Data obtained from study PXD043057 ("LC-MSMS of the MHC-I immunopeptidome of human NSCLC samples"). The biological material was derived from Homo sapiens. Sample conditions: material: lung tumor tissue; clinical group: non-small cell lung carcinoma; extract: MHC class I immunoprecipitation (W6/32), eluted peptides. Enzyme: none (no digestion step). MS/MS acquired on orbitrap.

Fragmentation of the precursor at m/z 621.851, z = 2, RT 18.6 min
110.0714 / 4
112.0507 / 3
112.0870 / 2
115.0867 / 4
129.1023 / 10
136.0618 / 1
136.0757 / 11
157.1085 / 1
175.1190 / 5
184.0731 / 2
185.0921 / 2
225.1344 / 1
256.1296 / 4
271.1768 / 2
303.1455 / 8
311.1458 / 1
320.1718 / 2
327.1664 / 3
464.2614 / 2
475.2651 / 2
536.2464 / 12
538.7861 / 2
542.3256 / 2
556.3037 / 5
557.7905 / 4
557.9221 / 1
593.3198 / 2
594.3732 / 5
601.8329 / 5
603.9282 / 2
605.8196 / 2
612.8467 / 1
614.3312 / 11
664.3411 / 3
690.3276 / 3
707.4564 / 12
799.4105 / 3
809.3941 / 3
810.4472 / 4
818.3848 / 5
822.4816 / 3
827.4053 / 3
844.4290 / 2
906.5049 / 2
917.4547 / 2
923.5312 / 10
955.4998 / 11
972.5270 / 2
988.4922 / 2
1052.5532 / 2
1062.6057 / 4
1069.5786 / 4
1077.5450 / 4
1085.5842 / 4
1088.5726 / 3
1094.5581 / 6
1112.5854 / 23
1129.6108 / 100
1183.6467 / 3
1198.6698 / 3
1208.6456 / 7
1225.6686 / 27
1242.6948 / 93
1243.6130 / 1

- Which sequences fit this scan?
    YRTDKYKRL, almost certain, 99%

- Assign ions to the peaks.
  112.0870: R-NH3 immonium | 136.0757: Y immonium | 271.1768: y2-NH3 | 303.1455: b2-NH3 | 320.1718: b2 | 536.2464: b4 | 556.3037: b8++ | 612.8467: precursor-H2O++ | 664.3411: b5 | 707.4564: y5 | 799.4105: a6 | 809.3941: b6-H2O | 822.4816: y6 | 827.4053: b6 | 906.5049: y7-NH3 | 923.5312: y7 | 955.4998: b7 | 1062.6057: y8-NH3 | 1242.6948: precursor

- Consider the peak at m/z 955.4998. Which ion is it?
  That's b7 at m/z 955.4998, in other words the first 7 residues (YRTDKYK), charge 1+.

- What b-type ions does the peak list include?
  b2, b4, b5, b6, b7 and b8.